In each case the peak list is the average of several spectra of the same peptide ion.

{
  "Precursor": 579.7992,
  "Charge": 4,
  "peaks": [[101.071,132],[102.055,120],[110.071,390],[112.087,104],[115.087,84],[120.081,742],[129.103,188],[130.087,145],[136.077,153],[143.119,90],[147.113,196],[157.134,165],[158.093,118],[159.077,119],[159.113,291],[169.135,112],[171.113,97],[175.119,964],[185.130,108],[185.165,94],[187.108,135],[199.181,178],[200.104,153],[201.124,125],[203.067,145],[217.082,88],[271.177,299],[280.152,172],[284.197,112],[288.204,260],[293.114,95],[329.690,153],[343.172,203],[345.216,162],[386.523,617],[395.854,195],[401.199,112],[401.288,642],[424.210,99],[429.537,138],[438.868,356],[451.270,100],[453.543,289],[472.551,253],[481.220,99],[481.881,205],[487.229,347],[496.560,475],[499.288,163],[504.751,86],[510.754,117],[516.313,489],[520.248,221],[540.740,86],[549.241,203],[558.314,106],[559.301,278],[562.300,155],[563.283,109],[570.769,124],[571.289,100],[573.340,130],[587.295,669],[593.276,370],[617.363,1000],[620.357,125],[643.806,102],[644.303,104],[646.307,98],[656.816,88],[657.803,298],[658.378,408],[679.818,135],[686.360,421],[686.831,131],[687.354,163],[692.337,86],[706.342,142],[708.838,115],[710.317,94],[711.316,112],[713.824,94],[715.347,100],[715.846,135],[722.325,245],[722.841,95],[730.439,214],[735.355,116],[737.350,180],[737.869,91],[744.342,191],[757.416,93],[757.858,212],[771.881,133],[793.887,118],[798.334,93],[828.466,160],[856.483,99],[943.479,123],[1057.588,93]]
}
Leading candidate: GERPFVLGPTHEEVITDLIR + a potassium ion in place of a proton (+37.956 Da) (site open)
Est. probability: 99%
Alternative assignments: none found
Annotation:
E immonium 102.06
H immonium 110.07
R-NH3 immonium 112.09
F immonium 120.08
internal LG-CO 143.12
y1-NH3 158.09
a2 159.08
internal LG 171.11
y1 175.12
internal TD 217.08
y2-NH3 271.18
y2 288.20
b3 343.17
y3 401.29
b12^3+ 453.54
b13^3+ 496.56
y4-NH3 499.29
y4 516.31
a5 559.30
y9^2+ 563.28
b5 587.30
y5 617.36
b12^2+ 679.82
b6 686.36
b6 isotope 687.35
y6 730.44
b13^2+ 744.34
a8 828.47
b8 856.48

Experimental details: The sample analysed here came from Escherichia coli. The method of fragmentation was HCD.